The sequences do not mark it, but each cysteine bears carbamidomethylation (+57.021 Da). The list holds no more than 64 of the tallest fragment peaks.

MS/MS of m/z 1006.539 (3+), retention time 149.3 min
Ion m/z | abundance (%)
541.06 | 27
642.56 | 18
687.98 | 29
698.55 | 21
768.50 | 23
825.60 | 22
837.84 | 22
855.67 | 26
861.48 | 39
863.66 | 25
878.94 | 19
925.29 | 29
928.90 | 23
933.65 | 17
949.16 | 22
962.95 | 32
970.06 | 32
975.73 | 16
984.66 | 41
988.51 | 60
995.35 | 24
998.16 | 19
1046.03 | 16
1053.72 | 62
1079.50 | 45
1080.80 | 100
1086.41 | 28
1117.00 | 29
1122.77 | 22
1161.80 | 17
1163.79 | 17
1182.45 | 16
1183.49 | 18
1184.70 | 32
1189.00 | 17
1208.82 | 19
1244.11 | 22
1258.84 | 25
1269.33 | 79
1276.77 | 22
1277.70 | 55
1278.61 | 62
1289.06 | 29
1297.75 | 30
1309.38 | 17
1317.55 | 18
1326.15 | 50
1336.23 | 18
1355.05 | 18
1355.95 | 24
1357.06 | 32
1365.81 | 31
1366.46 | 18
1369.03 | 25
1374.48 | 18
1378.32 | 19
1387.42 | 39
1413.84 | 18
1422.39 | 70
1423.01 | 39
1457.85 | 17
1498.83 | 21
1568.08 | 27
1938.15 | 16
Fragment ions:
* 541.06 = y(9)(2+)
* 642.56 = y(5)
* 825.60 = y(14)(2+)
* 855.67 = y(7)
* 1053.72 = b(10)
* 1080.80 = y(9)
* 1161.80 = y(21)(2+)
* 1184.70 = b(11)
* 1189.00 = b(22)(2+)
* 1208.82 = y(10)
* 1269.33 = y(23)(2+)
* 1297.75 = b(12)
* 1309.38 = b(24)(2+)
* 1326.15 = y(24)(2+)
* 1357.06 = b(25)-H2O(2+)
* 1365.81 = b(25)(2+)
* 1422.39 = b(26)(2+)
* 1568.08 = b(15)
* 1938.15 = b(18)
Proposed peptide: (+26.02)-NNILSQASQAMLAQANQQPQNVLQLLR
Probability: 35%

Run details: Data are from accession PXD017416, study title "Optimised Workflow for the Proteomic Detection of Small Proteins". Species: Bacillus subtilis subsp. subtilis str. 168. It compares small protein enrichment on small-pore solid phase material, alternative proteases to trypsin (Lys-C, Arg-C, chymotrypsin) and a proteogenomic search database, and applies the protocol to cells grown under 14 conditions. Conditions of this sample: strain: 168 trp+; material: cells; extract: trypsin digest; method: LTQ Orbitrap Elite, CID. Proteolysis was carried out with trypsin. The method of fragmentation was CID. Expect fragment mass errors of up to 0.5 m/z.